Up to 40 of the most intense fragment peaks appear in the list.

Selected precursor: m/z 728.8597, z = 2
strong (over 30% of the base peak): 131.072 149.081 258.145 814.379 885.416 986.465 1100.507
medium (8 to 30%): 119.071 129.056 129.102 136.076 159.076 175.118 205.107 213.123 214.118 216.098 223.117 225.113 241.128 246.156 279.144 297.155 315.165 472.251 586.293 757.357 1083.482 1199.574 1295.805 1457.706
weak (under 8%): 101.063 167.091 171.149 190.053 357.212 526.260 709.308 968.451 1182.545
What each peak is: y1 +R (175.118), y2 +A (246.156), y4 +PE (472.251), y5 +N (586.293), y7 +GN (757.357), y8 +G (814.379), y9 +A (885.416), y10 +T (986.465), y11 +N (1100.507), y12 +V (1199.574), b2 +SA (159.076), b3 +V (258.145), b4 +V (357.212), y11-17 (1083.482), y12-17 (1182.545), b11-17 (968.451), internal VN (214.118), internal NT (216.098), internal VNT-18 (297.155), internal VNT (315.165)
Putative peptide: SAVVNTAGGNNPEAR (confidence 0.99)
Molecular formula: C58H97N21O23 | Theoretical neutral mass: 1455.7066 Da | Precursor error: -1.2 ppm | Explained intensity: 67% | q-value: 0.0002 | Residues whose order the peaks leave open: S1-A2, G9-N10, P12-E13

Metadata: Protonema extracts; anti-GFP (GFP-Trap) immunoprecipitation of Citrine-tagged AARE; SDS-PAGE band excision or on-bead trypsin digestion, C18 StageTips; nanoLC-MS/MS on Orbitrap Q Exactive Plus; Mascot and MaxQuant label-free quantification. Sample details: organism: Physcomitrella patens. Protein digestion was performed with trypsin.